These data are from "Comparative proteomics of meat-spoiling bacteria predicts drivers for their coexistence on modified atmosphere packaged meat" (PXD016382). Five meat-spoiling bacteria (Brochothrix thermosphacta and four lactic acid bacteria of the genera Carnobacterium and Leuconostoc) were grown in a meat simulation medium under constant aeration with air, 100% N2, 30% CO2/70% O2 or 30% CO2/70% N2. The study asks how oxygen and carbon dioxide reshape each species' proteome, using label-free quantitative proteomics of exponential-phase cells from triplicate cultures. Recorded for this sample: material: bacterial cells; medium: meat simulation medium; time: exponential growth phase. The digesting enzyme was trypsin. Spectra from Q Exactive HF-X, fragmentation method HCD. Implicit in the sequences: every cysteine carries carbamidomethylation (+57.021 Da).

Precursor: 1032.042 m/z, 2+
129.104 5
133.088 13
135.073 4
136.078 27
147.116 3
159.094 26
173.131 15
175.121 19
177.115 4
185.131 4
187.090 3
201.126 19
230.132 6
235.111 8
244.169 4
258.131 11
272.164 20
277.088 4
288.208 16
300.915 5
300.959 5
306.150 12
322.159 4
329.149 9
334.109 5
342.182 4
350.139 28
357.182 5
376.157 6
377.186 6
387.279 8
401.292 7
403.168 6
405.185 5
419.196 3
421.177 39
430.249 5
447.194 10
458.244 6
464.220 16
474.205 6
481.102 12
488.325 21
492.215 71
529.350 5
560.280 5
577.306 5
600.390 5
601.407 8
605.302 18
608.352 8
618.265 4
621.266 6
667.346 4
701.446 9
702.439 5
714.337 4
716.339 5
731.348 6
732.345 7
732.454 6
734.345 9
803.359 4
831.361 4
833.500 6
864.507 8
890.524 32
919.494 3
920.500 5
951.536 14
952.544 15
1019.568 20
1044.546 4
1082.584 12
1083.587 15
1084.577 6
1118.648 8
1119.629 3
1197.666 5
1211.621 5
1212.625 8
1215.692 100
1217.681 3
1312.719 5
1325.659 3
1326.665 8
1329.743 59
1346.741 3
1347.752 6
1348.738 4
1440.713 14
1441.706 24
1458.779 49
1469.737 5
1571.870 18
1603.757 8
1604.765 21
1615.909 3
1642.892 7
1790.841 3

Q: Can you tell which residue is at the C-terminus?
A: Arginine, i.e. R.

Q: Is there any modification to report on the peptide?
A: Modifications to report: none.

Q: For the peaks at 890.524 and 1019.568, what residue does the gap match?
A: The gap is 129.044, which matches glutamate (E), residue mass 129.043.

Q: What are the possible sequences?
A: DAYAAIENPVEGTMITVIR
How sure: confident

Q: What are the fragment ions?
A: 1215.69 y11 | 492.22 b5 | 1329.74 y12 | 1458.78 y13 | 421.18 b4 | 890.52 y8 | 350.14 b3 | 136.08 immonium Y | 488.33 y4 | 1019.57 y9 | 175.12 y1 | 1571.87 y14 | 605.30 b6 | 288.21 y2 | 464.22 a5 | 306.15 AYA internal | 734.35 b7 | 235.11 AY internal | 601.41 y5 | 387.28 y3 | 1118.65 y10 | 608.35 y11^2 | 1642.89 y15 | 474.21 b5-H2O | 377.19 AYAA internal | 403.17 b4-H2O | 833.50 y7 | 732.45 y6 | 1312.72 y12-NH3 | 577.31 a6 | 357.18 IEN internal | 716.34 b7-H2O | 831.36 b8-NH3 | 185.13 AI internal
Likely co-fragmented peptide: TVAWYDNEMSYTAQLIR/2 at m/z 1031.00, with 201.13 b2 | 272.16 b3 | 401.29 y3 | 458.24 b4 | 529.35 y4 | 600.39 y5 | 864.51 y7 | 951.54 y8 | 1082.58 y9 | 1211.62 y10 | 1603.76 y13